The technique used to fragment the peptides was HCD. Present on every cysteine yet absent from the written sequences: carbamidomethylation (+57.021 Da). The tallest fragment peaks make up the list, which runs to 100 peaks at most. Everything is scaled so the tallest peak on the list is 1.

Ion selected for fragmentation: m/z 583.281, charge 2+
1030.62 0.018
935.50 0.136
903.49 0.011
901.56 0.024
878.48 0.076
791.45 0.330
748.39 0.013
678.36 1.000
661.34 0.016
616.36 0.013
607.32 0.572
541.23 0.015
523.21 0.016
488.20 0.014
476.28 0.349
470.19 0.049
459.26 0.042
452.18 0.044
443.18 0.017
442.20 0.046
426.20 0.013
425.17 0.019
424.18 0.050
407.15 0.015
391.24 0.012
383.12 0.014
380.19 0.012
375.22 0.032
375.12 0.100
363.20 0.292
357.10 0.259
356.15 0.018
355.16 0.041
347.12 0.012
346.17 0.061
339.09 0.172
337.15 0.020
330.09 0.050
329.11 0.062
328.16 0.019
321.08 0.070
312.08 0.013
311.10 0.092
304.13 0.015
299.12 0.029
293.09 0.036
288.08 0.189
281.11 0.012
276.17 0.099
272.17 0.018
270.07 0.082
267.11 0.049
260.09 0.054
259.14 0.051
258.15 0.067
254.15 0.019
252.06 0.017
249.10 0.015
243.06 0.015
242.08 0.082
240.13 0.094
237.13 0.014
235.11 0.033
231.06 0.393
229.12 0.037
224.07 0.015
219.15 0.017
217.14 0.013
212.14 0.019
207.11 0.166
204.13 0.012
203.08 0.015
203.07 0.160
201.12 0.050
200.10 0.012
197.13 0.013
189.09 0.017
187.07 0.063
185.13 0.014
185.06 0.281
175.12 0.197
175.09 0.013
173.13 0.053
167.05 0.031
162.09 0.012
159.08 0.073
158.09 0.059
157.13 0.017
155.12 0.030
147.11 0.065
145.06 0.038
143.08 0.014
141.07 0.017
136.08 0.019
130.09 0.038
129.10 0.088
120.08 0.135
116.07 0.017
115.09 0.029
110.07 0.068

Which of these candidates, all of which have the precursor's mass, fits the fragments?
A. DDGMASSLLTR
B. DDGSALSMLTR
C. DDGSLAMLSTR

Option C, DDGSLAMLSTR.

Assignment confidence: confident, 99%
Assigned peaks:
- 145.06: int GS
- 157.13: int LA-CO
- 158.09: y1-NH3
- 173.13: int SL-CO
- 175.09: int AM-CO
- 175.12: y1
- 185.13: int LA
- 189.09: int ST
- 201.12: int SL
- 203.07: a2
- 203.08: int AM
- 231.06: b2
- 240.13: int GSL-H2O
- 258.15: int GSL
- 259.14: y2-NH3
- 260.09: a3
- 270.07: b3-H2O
- 276.17: y2
- 288.08: b3
- 346.17: y3-NH3
- 347.12: a4
- 357.10: b4-H2O
- 363.20: y3
- 375.12: b4
- 459.26: y4-NH3
- 470.19: b5-H2O
- 476.28: y4
- 488.20: b5
- 541.23: b6-H2O
- 607.32: y5
- 661.34: y6-NH3
- 678.36: y6
- 791.45: y7
- 878.48: y8
- 935.50: y9